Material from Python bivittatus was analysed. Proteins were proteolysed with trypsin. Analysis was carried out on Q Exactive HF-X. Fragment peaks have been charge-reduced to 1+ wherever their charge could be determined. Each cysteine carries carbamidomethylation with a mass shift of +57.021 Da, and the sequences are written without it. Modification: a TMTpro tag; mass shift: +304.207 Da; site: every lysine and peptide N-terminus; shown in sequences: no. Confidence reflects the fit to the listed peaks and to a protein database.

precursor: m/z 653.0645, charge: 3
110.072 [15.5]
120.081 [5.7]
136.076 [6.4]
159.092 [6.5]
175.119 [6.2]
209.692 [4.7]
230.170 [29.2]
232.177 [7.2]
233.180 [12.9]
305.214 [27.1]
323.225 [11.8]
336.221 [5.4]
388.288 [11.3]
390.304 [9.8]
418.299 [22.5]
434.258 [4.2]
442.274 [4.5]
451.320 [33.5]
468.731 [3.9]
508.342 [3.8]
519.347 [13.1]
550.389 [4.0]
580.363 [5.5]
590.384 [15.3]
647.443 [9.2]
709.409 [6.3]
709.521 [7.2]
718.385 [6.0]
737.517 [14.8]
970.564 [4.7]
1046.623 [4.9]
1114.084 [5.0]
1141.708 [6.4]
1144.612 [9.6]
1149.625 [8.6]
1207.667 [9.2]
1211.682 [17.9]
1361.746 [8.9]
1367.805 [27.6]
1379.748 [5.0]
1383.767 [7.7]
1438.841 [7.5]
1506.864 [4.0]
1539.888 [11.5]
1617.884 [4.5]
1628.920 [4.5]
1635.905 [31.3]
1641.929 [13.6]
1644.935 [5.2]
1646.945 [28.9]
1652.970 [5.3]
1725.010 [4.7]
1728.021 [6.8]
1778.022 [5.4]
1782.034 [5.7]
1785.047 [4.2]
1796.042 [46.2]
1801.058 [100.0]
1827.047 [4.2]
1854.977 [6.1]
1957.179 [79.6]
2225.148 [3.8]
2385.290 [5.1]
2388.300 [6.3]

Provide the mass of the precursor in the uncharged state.
Result 1956.172 Da; calc: (m/z − 1.00728) × 3.

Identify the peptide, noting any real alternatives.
{"LTAPEKEEK": "confident"}

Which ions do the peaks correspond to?
451.320: y1; 580.363: y2; 709.409: y3; 1141.708: y4; 1367.805: y6; 1438.841: y7; 1539.888: y8; 418.299: b1; 519.347: b2; 590.384: b3; 1506.864: b8; 390.304: a1; 1957.179: precursor; 305.214: tag ion

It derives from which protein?
Zinc finger CCCH domain-containing protein 11A (ZC3H11A, A0A9F2KUX9), residues 502 to 510.

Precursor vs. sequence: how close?
Calculated m/z: 653.0644; error: +0.2 ppm.

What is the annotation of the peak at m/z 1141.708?
mz=1141.708; ion=y4; description=the last 4 residues (KEEK), charge 1+